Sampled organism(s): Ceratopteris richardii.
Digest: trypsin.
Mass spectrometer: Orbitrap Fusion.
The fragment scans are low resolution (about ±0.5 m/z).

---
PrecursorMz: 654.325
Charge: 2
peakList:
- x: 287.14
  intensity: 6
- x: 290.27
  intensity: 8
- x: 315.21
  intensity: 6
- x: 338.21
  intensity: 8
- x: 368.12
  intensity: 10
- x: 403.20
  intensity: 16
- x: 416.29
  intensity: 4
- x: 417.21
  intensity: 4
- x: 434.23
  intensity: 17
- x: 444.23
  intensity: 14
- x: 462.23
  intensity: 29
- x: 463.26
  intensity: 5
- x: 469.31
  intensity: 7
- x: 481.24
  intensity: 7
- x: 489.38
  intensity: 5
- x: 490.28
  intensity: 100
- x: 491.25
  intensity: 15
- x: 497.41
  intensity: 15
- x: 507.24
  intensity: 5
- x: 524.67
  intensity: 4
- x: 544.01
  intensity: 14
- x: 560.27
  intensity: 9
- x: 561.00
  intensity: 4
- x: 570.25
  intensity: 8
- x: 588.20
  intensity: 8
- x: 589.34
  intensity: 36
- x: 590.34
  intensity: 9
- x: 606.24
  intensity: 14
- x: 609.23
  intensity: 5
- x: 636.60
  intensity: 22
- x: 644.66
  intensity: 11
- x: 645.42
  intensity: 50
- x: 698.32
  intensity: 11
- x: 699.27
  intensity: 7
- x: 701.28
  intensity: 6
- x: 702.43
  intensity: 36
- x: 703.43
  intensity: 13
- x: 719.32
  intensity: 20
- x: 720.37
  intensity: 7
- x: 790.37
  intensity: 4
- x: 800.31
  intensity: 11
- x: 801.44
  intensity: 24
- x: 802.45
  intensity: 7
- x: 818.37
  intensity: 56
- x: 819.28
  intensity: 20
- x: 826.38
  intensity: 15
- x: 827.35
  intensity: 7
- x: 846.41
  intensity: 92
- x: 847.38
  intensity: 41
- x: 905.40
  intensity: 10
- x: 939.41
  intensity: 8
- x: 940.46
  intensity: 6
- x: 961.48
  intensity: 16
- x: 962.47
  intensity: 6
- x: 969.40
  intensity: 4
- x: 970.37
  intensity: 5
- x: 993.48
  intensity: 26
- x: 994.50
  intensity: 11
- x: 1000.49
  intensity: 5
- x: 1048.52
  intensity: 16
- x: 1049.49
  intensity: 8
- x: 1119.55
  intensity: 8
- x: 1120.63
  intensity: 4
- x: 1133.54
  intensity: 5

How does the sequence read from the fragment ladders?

The neutral mass of the precursor (m/z 654.325, 2+) is 1306.635 Da.

y series read C-terminus first; origin at water plus a proton (19.018):
y2 290.27: +271.25 = maybe D + R; order not shown
y3 403.20: +112.93 = L/I
y4 490.28: +87.08 = S
y5 589.34: +99.06 = V
y6 702.43: +113.09 = L/I
y7 801.44: +99.01 = V
y8 961.48: +160.04 = C(+57.02)
y9 1048.52: +87.04 = S
y10 1119.55: +71.03 = A
Interval from the last y ion to the full peptide (MH+): 188.09 = maybe G + M, or S + T; order not shown

With a proton (1.007) as the starting point, the b ladder from the N-terminus reads:
b? 507.24: +506.23 = an unread stretch
b? 606.24: +99.00 = V
b? 719.32: +113.08 = L/I
b? 818.37: +99.05 = V
b? 905.40: +87.03 = S
b? 1133.54: +228.14 = maybe D + L/I, or E + V, or M + P, or N + N; order not shown
From the final b ion to the full peptide (MH+, water subtracted): 156.09 = R

Between the cleavages of b 1133.54 and y 290.27, by the precursor mass: 115.16 = D

Combined: [188.09]ASC(cam)VLVSLDR. These steps give only the mass of each gap. Each L may be isoleucine.

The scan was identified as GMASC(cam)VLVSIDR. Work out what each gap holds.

The gap of 188.09 is GM, calculated 188.062.
Total: 1306.637 Da calculated, 1306.635 Da from the precursor.

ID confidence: 0.99
Fragment matches:
290.27,y2
403.20,y3
481.24,y8++
490.28,y4
491.25,y4 isotope
507.24,b5
524.67,y9++
560.27,y10++
588.20,b6-H2O
589.34,y5
590.34,y5 isotope
606.24,b6
645.42,parent-H2O++
701.28,b7-H2O
702.43,y6
703.43,y6 isotope
719.32,b7
720.37,b7 isotope
790.37,a8
800.31,b8-H2O
801.44,y7
802.45,y7 isotope
818.37,b8
819.28,b8 isotope
905.40,b9
961.48,y8
962.47,y8 isotope
1000.49,b10-H2O
1048.52,y9
1049.49,y9 isotope
1119.55,y10
1120.63,y10 isotope
1133.54,b11